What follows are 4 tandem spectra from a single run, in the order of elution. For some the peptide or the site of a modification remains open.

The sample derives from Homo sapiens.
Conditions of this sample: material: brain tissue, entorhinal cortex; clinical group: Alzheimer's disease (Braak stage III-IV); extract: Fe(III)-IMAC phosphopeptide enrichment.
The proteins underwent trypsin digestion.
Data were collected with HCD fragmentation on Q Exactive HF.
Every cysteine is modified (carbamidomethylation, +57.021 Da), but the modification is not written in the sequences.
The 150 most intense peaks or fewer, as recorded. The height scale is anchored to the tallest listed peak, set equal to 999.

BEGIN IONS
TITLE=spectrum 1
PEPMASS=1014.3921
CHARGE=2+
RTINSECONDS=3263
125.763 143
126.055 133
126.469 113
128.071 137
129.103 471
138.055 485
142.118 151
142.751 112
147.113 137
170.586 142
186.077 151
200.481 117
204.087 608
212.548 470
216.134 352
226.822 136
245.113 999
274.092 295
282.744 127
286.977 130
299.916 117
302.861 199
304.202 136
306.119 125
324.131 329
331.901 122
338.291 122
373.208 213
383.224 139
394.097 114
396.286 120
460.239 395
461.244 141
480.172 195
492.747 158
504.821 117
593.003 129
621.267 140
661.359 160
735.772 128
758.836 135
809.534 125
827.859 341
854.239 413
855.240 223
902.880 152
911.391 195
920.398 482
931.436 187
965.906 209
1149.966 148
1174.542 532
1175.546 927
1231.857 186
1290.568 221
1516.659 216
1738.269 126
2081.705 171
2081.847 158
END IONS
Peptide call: ANCS[Phospho]PEDPCQETVSKPE, 75%
Fragment annotation: y2 at 245.113, y10 at 1174.542, b7 at 854.239, y4 at 460.239, b7 isotope at 855.240, y3 at 373.208, y4 isotope at 461.244

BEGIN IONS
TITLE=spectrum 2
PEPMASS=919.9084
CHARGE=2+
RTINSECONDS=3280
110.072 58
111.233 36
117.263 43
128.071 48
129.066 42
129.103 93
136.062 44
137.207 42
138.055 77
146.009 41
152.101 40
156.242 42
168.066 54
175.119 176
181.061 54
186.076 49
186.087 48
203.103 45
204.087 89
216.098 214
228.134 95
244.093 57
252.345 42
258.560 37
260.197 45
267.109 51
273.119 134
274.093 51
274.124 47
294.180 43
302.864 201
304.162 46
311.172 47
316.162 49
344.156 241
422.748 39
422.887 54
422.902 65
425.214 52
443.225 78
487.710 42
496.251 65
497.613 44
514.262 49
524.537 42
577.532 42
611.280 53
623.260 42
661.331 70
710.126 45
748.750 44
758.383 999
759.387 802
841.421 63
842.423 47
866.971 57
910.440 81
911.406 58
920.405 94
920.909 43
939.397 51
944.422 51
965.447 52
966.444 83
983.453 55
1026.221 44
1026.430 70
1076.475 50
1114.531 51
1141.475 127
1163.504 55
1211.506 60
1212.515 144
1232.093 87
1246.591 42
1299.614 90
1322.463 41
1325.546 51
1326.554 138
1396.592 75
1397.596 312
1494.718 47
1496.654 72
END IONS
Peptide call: SQGAVANANST[Phospho]PPPYER, 95%
Modifications: phosphorylation on T11; Chemical formula: C74H116N23O30P; Calculated mass: 1837.7996 Da; Precursor mass error: +1.4 ppm; Backbone bonds with an ion: 12 of 16; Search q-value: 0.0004; Order not shown by the fragments: S1-Q2, A8-N9, P13-Y15
Fragment annotation: y6 at 758.383, y6 isotope at 759.387, b4 at 344.156, b2 at 216.098, y1 at 175.119, b3 at 273.119, GAV internal at 228.134, b5 at 443.225, y12 at 1396.592, y5 at 661.331, y8 at 1026.430, b6-H2O at 496.251, y7-H3PO4 at 841.421, y10 at 1211.506, b11-H3PO4 at 983.453, b7-NH3 at 611.280, b5-H2O at 425.214, y7 at 939.397, y11 at 1325.546, a4 at 316.162, b6 at 514.262, QG internal at 186.087, b3 isotope at 274.124, y7-H3PO4 isotope at 842.423, y2 at 304.162, GA internal at 129.066

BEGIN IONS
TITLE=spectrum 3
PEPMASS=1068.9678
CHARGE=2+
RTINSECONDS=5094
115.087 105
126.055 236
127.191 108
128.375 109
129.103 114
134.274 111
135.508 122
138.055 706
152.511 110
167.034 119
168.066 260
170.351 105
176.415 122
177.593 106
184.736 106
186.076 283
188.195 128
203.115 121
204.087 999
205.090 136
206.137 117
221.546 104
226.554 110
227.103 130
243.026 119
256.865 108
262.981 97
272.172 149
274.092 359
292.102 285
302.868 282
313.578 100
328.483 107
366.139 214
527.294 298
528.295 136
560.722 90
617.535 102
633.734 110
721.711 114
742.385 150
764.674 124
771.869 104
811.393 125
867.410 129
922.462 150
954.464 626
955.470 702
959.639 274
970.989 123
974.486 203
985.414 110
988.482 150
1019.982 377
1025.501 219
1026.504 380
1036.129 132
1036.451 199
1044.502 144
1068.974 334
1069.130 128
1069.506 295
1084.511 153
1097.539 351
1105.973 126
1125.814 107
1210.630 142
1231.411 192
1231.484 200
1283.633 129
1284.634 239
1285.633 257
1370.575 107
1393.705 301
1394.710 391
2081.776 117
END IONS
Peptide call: LSGSCS[Phospho]APSLAAPDGSAPSAPR at M+1, 50%; else LSGS[Phospho]CSAPSLAAPDGSAPSAPR at M+1, 20%; else LS[Phospho]GSCSAPSLAAPDGSAPSAPR at M+1, 5%
Too few site-determining ions to place the modification firmly.
Fragment annotation for the first candidate: y10 isotope at 955.470, y10 at 954.464, y15 isotope at 1394.710, y11 isotope at 1026.504, y15 at 1393.705, y5 at 527.294, y11 at 1025.501, b12-H3PO4 at 1084.511, y8 at 742.385, y2 at 272.172, y5 isotope at 528.295

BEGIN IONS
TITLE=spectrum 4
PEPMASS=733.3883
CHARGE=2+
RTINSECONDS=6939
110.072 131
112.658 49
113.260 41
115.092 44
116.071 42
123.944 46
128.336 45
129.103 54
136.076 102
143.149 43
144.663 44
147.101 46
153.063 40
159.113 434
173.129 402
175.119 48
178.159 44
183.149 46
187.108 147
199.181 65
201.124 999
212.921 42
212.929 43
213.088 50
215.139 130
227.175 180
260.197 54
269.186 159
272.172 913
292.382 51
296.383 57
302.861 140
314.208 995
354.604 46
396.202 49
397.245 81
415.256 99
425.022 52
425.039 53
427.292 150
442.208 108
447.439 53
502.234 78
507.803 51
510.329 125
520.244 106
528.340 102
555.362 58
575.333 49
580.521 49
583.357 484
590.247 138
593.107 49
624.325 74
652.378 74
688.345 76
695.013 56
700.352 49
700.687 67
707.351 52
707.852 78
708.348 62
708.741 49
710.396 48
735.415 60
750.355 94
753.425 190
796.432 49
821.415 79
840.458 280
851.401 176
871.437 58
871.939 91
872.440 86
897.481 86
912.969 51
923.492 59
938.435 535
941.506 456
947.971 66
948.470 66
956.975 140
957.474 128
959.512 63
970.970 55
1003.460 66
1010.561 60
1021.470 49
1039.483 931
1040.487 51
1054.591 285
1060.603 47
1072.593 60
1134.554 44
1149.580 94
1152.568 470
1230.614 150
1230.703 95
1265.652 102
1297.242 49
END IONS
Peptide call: SLILTSTS[Phospho]PTLPR, 99%
Modifications: phosphorylation on S8; Chemical formula: C61H109N16O23P; Calculated mass: 1464.7589 Da; Precursor mass error: +2.1 ppm; Backbone bonds with an ion: 9 of 12; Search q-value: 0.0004; Order not shown by the fragments: S1-L2, P9-L11
Fragment annotation: b2 at 201.124, b3 at 314.208, y9 at 1039.483, y2 at 272.172, y8 at 938.435, y5 at 583.357, y10 at 1152.568, y9-H3PO4 at 941.506, a2 at 173.129, y10-H3PO4 at 1054.591, y8-H3PO4 at 840.458, y7-H3PO4 at 753.425, LI internal at 227.175, y7 at 851.401, b4 at 427.292, LT internal at 215.139, b5-H2O at 510.329, y9++ at 520.244, y11 at 1265.652, b5 at 528.340, ILTS internal at 415.256, y6 at 750.355, y6-H3PO4 at 652.378, y11-H2O++ at 624.325, LI-CO internal at 199.181, y9 isotope at 1040.487, y9-H2O at 1021.470, y1 at 175.119, y10-H2O at 1134.554